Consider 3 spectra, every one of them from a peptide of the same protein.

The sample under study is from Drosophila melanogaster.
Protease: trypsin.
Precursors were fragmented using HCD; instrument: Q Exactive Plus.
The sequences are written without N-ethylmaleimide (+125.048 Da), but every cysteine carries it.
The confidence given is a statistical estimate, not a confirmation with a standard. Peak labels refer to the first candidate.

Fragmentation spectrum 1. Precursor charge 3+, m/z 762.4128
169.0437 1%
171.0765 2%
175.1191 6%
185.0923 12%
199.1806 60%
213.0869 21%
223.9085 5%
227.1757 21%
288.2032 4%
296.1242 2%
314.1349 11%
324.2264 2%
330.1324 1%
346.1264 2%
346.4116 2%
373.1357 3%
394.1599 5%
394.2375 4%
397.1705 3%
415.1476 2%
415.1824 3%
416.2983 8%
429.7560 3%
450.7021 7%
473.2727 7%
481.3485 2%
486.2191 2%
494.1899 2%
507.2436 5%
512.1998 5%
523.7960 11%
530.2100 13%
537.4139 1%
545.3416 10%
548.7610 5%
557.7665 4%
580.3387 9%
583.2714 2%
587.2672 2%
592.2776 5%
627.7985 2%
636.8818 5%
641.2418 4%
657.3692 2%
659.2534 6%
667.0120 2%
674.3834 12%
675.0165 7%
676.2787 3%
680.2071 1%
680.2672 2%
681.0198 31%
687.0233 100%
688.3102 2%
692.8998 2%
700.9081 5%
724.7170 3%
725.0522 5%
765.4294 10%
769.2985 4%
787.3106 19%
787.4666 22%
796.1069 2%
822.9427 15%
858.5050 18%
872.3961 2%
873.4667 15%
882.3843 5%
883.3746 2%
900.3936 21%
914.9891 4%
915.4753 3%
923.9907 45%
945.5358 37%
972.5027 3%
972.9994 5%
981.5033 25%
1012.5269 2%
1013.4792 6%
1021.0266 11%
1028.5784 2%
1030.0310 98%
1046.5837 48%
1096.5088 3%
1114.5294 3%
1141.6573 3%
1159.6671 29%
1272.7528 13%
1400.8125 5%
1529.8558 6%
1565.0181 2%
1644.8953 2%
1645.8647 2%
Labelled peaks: 687.0233 y_18+++, 1030.0310 y_18++, 199.1806 a_2, 1046.5837 y_9, 923.9907 y_16++, 945.5358 y_8, 1159.6671 y_10, 981.5033 y_17++, 787.4666 y_6, 213.0869 int PD, 227.1757 b_2, 858.5050 y_7, 822.9427 y_14++, 873.4667 y_15++, 530.2100 int PDTTD, 1272.7528 y_11, 674.3834 y_5, 185.0923 int PD-CO, 314.1349 int PDT, 1021.0266 y_18-H2O++, 523.7960 y_9++, 765.4294 y_13++, 545.3416 y_4, 580.3387 y_10++, 416.2983 y_3, 473.2727 y_8++, 1013.4792 b_9, 175.1191 y_1, 1529.8558 y_13, 659.2534 int PDTTDE, 1400.8125 y_12, 972.9994 y_17-NH3++, 636.8818 y_11++, 725.0522 y_19+++ 13C, 700.9081 y_12++, 394.2375 y_6++, 914.9891 y_16-H2O++, 288.2032 y_2, 724.7170 y_19+++, 915.4753 y_16-NH3++, 429.7560 y_7++, 373.1357 int DEQ, 972.5027 y_17-H2O++, 1141.6573 y_10-H2O, 415.1824 int PDTT, 1644.8953 y_14, 346.1264 int TDE, 1028.5784 y_9-H2O, 486.2191 int DEQL, 296.1242 int PDT-H2O, 324.2264 b_3
Candidate: LLPDTTDEQLLTSALEEKLR [very high]

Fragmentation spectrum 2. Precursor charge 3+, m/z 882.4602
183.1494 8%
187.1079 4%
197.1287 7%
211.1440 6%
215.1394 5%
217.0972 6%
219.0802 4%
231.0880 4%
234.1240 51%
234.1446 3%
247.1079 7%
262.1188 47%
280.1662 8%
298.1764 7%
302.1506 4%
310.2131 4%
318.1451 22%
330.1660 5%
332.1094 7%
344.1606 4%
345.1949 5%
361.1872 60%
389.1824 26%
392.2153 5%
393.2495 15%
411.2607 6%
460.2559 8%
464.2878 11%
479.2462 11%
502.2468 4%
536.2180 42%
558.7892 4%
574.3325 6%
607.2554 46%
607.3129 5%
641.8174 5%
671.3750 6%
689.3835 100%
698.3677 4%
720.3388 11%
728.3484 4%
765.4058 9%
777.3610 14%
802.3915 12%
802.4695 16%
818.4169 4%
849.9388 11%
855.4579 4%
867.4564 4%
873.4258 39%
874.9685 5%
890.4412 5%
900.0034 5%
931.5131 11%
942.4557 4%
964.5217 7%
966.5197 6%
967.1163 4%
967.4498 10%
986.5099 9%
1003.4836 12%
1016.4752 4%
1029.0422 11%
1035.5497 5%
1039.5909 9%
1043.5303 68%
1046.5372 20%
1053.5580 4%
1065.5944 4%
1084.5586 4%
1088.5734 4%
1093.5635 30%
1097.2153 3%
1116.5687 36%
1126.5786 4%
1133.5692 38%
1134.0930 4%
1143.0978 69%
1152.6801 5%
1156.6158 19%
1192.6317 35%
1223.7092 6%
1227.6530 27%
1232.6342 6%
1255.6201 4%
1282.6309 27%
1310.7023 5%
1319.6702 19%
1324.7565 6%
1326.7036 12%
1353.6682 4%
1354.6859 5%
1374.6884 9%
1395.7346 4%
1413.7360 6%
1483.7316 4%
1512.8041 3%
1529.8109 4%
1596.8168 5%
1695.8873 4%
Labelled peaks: 689.3835 y_7, 1143.0978 y_21++, 361.1872 b_3, 234.1240 a_2, 262.1188 b_2, 1133.5692 y_11, 1116.5687 b_9, 1192.6317 y_22++, 1093.5635 y_20++, 1046.5372 y_10, 1319.6702 y_13, 802.4695 y_8, 1326.7036 b_11, 1003.4836 b_8, 1029.0422 y_19++, 931.5131 y_9, 479.2462 y_5, 765.4058 y_15++, 280.1662 int PIS-H2O, 460.2559 b_4, 183.1494 int LP-CO, 964.5217 y_18++, 332.1094 int SDE, 298.1764 int PIS, 671.3750 y_7-H2O, 1232.6342 y_12, 1413.7360 b_12, 411.2607 int LPIS, 211.1440 int LP, 345.1949 y_7++, 607.3129 b_10++, 392.2153 y_4, 900.0034 y_17++, 1084.5586 y_20-H2O++, 698.3677 b_12-H2O++, 1529.8109 y_15, 502.2468 b_8++, 187.1079 int SV, 1134.0930 y_21-H2O++, 344.1606 b_3-NH3, 558.7892 b_9++, 1395.7346 b_12-H2O, 1088.5734 a_9, 1512.8041 b_13, 234.1446 y_2
Candidate: NFVVEEERLPISVSDEIPLSSASK [very high]

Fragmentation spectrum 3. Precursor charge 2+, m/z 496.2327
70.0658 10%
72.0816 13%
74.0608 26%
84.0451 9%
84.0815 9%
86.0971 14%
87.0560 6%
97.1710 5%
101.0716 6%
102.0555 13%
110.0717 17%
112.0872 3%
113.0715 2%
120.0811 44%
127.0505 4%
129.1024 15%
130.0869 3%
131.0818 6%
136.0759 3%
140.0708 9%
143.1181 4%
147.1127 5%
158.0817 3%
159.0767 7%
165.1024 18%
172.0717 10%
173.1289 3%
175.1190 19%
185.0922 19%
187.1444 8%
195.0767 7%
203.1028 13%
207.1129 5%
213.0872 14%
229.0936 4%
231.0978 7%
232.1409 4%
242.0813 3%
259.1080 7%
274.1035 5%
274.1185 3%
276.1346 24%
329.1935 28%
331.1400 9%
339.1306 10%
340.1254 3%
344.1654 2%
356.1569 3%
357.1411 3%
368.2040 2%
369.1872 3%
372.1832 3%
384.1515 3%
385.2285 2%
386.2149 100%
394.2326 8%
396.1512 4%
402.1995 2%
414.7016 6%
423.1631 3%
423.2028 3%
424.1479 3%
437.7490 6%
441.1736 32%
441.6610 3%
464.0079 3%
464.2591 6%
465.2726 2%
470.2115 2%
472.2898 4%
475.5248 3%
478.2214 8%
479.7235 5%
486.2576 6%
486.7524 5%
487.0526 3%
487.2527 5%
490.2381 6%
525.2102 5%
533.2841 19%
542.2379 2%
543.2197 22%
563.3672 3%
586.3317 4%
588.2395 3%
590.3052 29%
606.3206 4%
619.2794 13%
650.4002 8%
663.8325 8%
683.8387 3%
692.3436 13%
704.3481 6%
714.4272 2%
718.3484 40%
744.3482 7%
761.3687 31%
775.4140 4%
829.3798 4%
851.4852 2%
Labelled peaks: 386.2149 y_4, 120.0811 Imm-F, 441.1736 b_5-H2O, 761.3687 y_8, 590.3052 y_6, 329.1935 y_3, 74.0608 Imm-T, 175.1190 y_1, 533.2841 y_5, 213.0872 b_2-H2O, 102.0555 a_1, 203.1028 a_2, 70.0658 Imm-P, 172.0717 int GN, 84.0451 Imm-E-H2O, 744.3482 y_8-NH3, 159.0767 int TG, 231.0978 b_2, 87.0560 Imm-N, 131.0818 int TG-CO, 704.3481 y_7, 229.0936 int GNG, 232.1409 y_2, 588.2395 b_6-H2O, 112.0872 Imm-R-NH3, 384.1515 b_4-H2O, 423.2028 y_9-NH3++, 369.1872 y_4-NH3, 344.1654 y_7-NH3++, 368.2040 y_4-H2O
Candidate: ETGNGFGPGR [very high]

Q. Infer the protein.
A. 205 kDa microtubule-associated protein (Map205, P23226).

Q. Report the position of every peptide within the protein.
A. ETGNGFGPGR (86-95), NFVVEEERLPISVSDEIPLSSASK (690-713), LLPDTTDEQLLTSALEEKLR (716-735).

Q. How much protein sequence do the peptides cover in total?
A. They cover 54 of 1185 residues (5%).